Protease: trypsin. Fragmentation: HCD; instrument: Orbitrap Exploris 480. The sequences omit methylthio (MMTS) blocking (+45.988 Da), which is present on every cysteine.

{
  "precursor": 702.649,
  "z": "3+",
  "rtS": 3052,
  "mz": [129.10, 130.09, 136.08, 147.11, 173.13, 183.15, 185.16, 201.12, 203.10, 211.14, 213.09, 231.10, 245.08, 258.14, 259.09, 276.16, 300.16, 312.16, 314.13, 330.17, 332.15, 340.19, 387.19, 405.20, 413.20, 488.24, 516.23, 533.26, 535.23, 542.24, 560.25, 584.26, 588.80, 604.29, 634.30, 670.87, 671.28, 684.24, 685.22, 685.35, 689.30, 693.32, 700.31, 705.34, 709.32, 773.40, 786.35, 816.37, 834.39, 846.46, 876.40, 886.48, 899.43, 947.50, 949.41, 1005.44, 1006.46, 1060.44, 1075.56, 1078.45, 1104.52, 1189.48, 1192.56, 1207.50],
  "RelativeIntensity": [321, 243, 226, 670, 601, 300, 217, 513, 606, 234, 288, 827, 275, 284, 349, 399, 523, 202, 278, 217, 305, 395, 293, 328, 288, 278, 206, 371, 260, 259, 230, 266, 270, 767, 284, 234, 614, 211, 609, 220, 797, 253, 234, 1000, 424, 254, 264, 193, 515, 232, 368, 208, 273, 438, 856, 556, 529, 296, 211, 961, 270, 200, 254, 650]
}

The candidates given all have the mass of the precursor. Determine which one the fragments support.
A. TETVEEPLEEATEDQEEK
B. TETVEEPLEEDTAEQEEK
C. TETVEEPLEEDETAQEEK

C
Number of matched b and y ions: 15 for A, 16 for B and 18 for C.

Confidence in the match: high
Assignments: 147.11 y1, 276.16 y2, 405.20 y3, 203.10 y3²⁺, 533.26 y4, 604.29 y5, 705.34 y6, 834.39 y7, 949.41 y8, 1078.45 y9, 1207.50 y10, 709.32 y12²⁺, 231.10 b2, 332.15 b3, 560.25 b5, 689.30 b6, 786.35 b7, 899.43 b8, 129.10 y1-H2O, 130.09 y1-NH3, 258.14 y2-H2O, 516.23 y4-NH3, 816.37 y7-H2O, 1060.44 y9-H2O, 1189.48 y10-H2O, 700.31 y12-H2O²⁺, 213.09 b2-H2O, 314.13 b3-H2O, 413.20 b4-H2O, 542.24 b5-H2O, 173.13 int(TV-CO), 183.15 int(PL-CO), 201.12 int(TV), 211.14 int(PL), 245.08 int(ED), 259.09 int(EE), 340.19 int(EPL), 584.26 int(PLEED)
Likely co-fragmented peptide: ETVQTTEDQILK (2+), giving 330.17 b3, 846.46 y7, 947.50 y8, 1075.56 y9